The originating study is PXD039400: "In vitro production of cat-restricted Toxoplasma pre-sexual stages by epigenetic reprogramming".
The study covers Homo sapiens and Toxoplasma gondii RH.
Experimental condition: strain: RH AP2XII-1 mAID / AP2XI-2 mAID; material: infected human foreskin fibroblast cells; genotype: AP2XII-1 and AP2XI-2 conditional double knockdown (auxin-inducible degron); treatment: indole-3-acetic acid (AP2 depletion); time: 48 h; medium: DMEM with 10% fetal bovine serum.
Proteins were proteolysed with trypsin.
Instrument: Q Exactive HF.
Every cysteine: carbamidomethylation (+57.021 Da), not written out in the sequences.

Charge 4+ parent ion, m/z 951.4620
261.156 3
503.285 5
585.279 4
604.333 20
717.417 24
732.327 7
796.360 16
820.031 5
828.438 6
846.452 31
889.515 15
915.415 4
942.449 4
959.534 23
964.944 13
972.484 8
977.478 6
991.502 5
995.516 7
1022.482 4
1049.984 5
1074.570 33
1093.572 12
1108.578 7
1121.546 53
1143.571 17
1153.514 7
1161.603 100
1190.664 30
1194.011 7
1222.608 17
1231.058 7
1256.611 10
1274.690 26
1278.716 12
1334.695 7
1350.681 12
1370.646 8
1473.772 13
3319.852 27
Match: LSIM(+15.99)TSENHLNNSDKEVDEVDAALSDLEITLEGGK
Confidence: 90%
Other contenders: none
Mods: oxidation on M4 | Chemical formula: C158H260N42O64S | Calculated monoisotopic mass: 3801.8102 Da | Mass error: +2.3 ppm | Intensity explained: 56% | Bonds covered: 16 of 34 | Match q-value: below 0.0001 | Species: Homo sapiens | Order not fixed by the main ion series: L1-N11, S13-E16, E19-D21, L31-E32, G33-K35
Fragment annotation: 261.16 [y3] | 503.29 [y5] | 604.33 [y6] | 717.42 [y7] | 796.36 [b21(3+)] | 820.03 [b22(3+)] | 828.44 [y8-H2O] | 846.45 [y8] | 915.42 [b16(2+)] | 959.53 [y9] | 964.94 [b17(2+)] | 1022.48 [b18(2+)] | 1074.57 [y10] | 1143.57 [y11-H2O] | 1161.60 [y11] | 1256.61 [b11] | 1274.69 [y12] | 1370.65 [b12]